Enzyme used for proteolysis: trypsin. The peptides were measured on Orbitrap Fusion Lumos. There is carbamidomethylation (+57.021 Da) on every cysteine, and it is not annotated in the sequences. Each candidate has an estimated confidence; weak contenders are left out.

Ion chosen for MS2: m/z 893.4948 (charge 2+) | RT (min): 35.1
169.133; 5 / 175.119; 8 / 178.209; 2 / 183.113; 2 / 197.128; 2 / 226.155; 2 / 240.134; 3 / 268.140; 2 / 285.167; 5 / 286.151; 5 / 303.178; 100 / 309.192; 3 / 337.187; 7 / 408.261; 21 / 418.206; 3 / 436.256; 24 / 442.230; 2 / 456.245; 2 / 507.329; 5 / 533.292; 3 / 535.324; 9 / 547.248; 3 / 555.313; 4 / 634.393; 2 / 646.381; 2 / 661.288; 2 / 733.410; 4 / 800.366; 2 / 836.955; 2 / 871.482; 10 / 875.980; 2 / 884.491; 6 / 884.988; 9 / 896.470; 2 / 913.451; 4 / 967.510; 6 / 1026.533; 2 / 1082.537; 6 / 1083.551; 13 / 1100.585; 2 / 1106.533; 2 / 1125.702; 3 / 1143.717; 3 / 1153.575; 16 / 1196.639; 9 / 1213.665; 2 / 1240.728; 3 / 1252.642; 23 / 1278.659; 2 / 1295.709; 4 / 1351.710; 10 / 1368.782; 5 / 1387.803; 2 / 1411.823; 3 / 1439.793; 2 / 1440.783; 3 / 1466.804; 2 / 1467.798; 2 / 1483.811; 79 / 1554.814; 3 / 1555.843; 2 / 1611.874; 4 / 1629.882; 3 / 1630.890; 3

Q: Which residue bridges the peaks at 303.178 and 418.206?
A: Gap: 115.028 | Match: aspartate (D) | Residue mass: 115.027

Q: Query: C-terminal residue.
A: Arginine, written R.

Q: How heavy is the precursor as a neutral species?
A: 1784.975 Da, obtained as 2 × (m/z − 1.00728).

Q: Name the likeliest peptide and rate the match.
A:
  ITTGTVLGIIRNEDQR, 99%

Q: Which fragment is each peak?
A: 175.119 [y1] | 197.128 [b2-H2O] | 285.167 [y2-H2O] | 286.151 [y2-NH3] | 303.178 [y2] | 418.206 [y3] | 456.245 [b5-H2O] | 547.248 [y4] | 555.313 [b6-H2O] | 661.288 [y5] | 733.410 [b14-H2O(2+)] | 800.366 [y6-NH3] | 836.955 [y15(2+)] | 884.491 [precursor-H2O(2+)] | 884.988 [precursor-NH3(2+)] | 913.451 [y7-NH3] | 1026.533 [y8-NH3] | 1083.551 [y9-NH3] | 1100.585 [y9] | 1125.702 [b11] | 1196.639 [y10-NH3] | 1213.665 [y10] | 1295.709 [y11-NH3] | 1368.782 [b13] | 1483.811 [b14] | 1554.814 [y14-NH3] | 1611.874 [b15]